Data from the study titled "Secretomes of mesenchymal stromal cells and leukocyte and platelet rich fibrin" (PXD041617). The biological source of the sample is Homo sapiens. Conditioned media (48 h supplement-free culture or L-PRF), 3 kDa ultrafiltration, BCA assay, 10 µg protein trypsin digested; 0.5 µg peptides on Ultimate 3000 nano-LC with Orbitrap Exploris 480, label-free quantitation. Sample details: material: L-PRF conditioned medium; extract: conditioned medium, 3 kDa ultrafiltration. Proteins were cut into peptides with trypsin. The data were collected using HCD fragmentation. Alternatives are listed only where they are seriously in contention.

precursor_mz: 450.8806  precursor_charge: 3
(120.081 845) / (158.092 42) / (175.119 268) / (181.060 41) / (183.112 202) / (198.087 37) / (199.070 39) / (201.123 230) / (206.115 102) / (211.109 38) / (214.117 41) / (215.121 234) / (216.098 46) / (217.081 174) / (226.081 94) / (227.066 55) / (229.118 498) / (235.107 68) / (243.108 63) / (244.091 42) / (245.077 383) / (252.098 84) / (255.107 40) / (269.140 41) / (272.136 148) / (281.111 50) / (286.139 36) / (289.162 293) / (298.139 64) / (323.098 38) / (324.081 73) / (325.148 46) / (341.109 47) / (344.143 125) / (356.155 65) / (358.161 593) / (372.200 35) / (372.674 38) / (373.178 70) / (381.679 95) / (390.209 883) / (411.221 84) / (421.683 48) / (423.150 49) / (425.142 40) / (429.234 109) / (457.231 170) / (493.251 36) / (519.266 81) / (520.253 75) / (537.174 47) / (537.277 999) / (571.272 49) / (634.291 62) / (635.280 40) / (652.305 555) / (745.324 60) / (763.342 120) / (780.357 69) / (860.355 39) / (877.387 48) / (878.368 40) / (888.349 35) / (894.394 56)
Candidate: IDEVNQDFTNR
Reliability: 99%
Modified residues: none
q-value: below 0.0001
Protein's organism: Homo sapiens
Termini: one end was not made by the enzyme
Fragment matches:
y1	175.119
y2	289.162
y3	390.209
y4	537.277
y4²⁺	269.140
y5	652.305
y6	780.357
b2	229.118
b3	358.161
b4	457.231
b5	571.272
y1-NH3	158.092
y2-NH3	272.136
y3-H2O	372.200
y3-NH3	373.178
y4-H2O	519.266
y4-NH3	520.253
y5-H2O	634.291
y5-NH3	635.280
y6-NH3	763.342
y6-H2O²⁺	381.679
y7-NH3	877.387
b2-H2O	211.109
a2	201.123
a4	429.234
internal TN-H2O	198.087
internal VN	214.117
internal TN	216.098
internal DE-CO	217.081
internal DE-H2O	227.066
internal NQ	243.108
internal QD	244.091
internal DE	245.077
internal DEV	344.143
immonium F	120.081